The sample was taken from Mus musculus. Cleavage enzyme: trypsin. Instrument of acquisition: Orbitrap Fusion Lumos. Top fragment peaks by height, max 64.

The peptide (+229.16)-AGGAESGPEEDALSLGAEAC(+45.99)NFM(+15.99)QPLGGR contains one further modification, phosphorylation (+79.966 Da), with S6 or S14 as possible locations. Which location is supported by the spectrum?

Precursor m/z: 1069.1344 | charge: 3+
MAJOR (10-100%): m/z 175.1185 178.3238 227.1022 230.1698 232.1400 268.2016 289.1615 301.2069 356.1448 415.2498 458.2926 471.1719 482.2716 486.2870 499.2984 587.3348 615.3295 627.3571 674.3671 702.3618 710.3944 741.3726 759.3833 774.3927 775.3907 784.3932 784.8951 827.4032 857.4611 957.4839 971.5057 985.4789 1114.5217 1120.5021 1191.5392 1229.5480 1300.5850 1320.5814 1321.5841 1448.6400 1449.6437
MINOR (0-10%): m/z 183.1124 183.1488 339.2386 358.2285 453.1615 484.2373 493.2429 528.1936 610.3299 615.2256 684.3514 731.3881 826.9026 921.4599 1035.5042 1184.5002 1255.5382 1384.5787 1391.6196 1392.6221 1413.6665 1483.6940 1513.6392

The residue carrying it is S14: (+229.16)-AGGAESGPEEDALS(+79.97)LGAEAC(+45.99)NFM(+15.99)QPLGGR. Placement on S14 fits b6 at 702.3618, b7 at 759.3833 and b11 at 1229.5480; placement on S6 does not.

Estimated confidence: 99%
Peak annotations:
m/z 759.3833: b7
m/z 499.2984: y5
m/z 615.3295: b5
m/z 702.3618: b6
m/z 1229.5480: b11
m/z 289.1615: y3
m/z 985.4789: b9
m/z 486.2870: b4
m/z 1191.5392: y11-CH4SO
m/z 1120.5021: y10-CH4SO
m/z 1449.6437: y14-CH4SO isotope
m/z 627.3571: y6
m/z 1300.5850: b12
m/z 471.1719: int(PEED)
m/z 1114.5217: b10
m/z 741.3726: b7-H2O
m/z 227.1022: int(PE)
m/z 230.1698: whole tag
m/z 710.3944: y7-CH4SO
m/z 1448.6400: y14-CH4SO
m/z 232.1400: y2
m/z 587.3348: a5
m/z 971.5057: y9-CH4SO
m/z 1321.5841: y12-CH4SO isotope
m/z 857.4611: y8-CH4SO
m/z 1320.5814: y12-CH4SO
m/z 774.3927: y7
m/z 482.2716: y5-NH3
m/z 356.1448: int(PEE)
m/z 301.2069: b1
m/z 415.2498: b3
m/z 175.1185: y1
m/z 458.2926: a4
m/z 957.4839: a9
m/z 674.3671: a6
m/z 1035.5042: y9
m/z 1255.5382: y11
m/z 1184.5002: y10
m/z 921.4599: y8
m/z 1392.6221: y13-CH4SO isotope
m/z 610.3299: y6-NH3
m/z 358.2285: b2
m/z 1391.6196: y13-CH4SO
m/z 731.3881: a7
m/z 1413.6665: b13
m/z 684.3514: b6-H2O
m/z 1384.5787: y12